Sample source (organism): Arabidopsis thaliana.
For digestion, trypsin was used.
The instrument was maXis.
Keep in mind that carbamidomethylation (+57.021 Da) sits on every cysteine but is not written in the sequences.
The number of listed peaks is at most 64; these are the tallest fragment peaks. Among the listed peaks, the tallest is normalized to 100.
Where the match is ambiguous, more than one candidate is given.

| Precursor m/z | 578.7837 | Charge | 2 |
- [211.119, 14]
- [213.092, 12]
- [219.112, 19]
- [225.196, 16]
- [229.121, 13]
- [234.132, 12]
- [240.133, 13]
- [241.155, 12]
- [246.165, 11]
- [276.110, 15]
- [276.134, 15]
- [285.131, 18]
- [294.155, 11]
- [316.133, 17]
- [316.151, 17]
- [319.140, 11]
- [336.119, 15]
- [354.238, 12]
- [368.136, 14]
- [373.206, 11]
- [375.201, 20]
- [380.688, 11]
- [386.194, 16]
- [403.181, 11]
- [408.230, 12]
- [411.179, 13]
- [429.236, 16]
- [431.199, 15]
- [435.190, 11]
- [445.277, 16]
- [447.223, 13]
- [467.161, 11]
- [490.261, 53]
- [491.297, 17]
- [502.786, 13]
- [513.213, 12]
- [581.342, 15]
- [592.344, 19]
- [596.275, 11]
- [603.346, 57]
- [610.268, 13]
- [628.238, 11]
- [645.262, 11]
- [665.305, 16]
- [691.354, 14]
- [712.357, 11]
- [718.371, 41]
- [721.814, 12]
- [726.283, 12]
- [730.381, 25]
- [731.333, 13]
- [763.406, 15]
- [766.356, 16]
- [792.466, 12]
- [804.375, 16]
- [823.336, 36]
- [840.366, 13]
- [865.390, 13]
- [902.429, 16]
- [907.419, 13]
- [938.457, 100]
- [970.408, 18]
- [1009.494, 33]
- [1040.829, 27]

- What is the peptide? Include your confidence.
  1) FAGYDLSLDR (0.99)

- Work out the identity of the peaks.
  {"938.457": "y8", "603.346": "y5", "490.261": "y4", "718.371": "y6", "1009.494": "y9", "219.112": "b2", "316.151": "DLS internal", "429.236": "DLSL internal", "336.119": "GYD internal", "276.134": "b3"}

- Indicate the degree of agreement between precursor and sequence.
  Compared with the calculated m/z (578.7853), the error amounts to -2.8 ppm.

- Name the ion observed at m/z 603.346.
  That peak, m/z 603.346, is y5: the last 5 residues (LSLDR), charge 1+.